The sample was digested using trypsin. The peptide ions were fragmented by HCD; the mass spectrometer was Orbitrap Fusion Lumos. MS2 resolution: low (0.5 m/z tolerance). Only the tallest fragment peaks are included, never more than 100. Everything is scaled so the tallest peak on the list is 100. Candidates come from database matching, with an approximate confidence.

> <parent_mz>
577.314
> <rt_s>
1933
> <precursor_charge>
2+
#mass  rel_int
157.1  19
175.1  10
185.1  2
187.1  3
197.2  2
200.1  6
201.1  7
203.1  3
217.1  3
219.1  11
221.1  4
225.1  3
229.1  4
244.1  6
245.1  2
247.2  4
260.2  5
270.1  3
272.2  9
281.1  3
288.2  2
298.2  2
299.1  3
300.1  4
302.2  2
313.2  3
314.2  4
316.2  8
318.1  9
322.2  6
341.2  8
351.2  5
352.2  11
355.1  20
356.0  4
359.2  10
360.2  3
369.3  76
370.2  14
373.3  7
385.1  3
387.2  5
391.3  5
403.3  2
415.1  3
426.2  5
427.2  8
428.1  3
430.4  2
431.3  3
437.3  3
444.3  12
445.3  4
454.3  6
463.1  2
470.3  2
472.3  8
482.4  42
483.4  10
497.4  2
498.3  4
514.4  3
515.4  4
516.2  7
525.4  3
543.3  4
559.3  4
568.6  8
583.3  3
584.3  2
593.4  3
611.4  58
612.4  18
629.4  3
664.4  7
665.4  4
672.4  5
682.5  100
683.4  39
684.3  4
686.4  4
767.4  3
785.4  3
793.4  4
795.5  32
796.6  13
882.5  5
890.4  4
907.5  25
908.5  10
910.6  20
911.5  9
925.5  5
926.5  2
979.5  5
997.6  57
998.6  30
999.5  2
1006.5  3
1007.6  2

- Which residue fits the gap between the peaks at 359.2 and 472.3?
  Spacing 113.1 -> leucine or isoleucine (L/I), residue mass 113.1.

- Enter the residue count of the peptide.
  Length: 11 residues.

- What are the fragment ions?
  157.1: b2; 175.1: y1; 244.1: b3; 272.2: y2; 341.2: b4-H2O; 351.2: y3-H2O; 352.2: y3-NH3; 359.2: b4; 360.2: b4+i; 369.3: y3; 370.2: y3+i; 444.3: a5; 454.3: b5-H2O; 472.3: b5; 482.4: y4; 483.4: y4+i; 525.4: b6-H2O; 543.3: b6; 568.6: p-H2O^2; 593.4: y5-H2O; 611.4: y5; 612.4: y5+i; 672.4: b7; 682.5: y6; 683.4: y6+i; 767.4: b8-H2O; 785.4: b8; 795.5: y7; 796.6: y7+i; 882.5: b9; 910.6: y8; 911.5: y8+i; 997.6: y9; 998.6: y9+i

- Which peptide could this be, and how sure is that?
  GVSDLAELPPR
Chance of being right: 99%
Lower-ranked matches: n/a